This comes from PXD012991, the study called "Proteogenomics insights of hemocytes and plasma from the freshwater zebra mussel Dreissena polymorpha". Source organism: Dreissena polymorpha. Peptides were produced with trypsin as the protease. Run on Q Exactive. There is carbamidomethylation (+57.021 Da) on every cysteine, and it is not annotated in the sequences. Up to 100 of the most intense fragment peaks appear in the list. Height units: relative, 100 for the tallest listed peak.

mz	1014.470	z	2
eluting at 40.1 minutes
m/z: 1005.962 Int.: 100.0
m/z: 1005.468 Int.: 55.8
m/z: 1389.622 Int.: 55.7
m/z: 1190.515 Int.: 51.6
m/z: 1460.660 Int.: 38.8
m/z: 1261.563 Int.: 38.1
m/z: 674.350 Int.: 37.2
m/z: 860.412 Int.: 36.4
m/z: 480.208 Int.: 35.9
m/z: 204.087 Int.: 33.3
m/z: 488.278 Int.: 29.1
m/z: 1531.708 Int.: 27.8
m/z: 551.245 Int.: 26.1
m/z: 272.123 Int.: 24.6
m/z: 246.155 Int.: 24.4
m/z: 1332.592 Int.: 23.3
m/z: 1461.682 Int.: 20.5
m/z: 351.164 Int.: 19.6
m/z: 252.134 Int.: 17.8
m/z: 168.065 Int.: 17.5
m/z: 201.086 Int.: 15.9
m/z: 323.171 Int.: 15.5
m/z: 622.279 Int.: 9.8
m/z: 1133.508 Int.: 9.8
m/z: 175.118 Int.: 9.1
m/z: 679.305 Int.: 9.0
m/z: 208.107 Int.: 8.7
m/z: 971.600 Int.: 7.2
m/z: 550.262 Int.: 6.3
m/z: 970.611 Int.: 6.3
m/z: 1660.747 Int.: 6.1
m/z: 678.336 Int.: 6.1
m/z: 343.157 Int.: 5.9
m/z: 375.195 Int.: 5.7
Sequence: QPAAEAAGAAGGTDADADLEAR, probability 99%
Modified residues: none
Calculated monoisotopic mass: 2026.9192 Da
Matched intensity: 84%
Bond coverage: 14 of 21
Species: Dreissena polymorpha
Observed mass: 2026.925 Da
Explained peaks:
| m/z | ion |
|---|---|
| 175.118 | y1 |
| 246.155 | y2 |
| 375.195 | y3 |
| 488.278 | y4 |
| 674.350 | y6 |
| 860.412 | y8 |
| 1133.508 | y11 |
| 1190.515 | y12 |
| 1261.563 | y13 |
| 1332.592 | y14 |
| 1389.622 | y15 |
| 1460.660 | y16 |
| 1531.708 | y17 |
| 1660.747 | y18 |
| 208.107 | b2-H2O |
| 351.164 | b4-NH3 |
| 480.208 | b5-NH3 |
| 550.262 | b6-H2O |
| 551.245 | b6-NH3 |
| 622.279 | b7-NH3 |
| 679.305 | b8-NH3 |
| 1005.468 | parent-H2O^2 |
| 1005.962 | parent-NH3^2 |
| 201.086 | internal AE |
| 272.123 | internal AAE |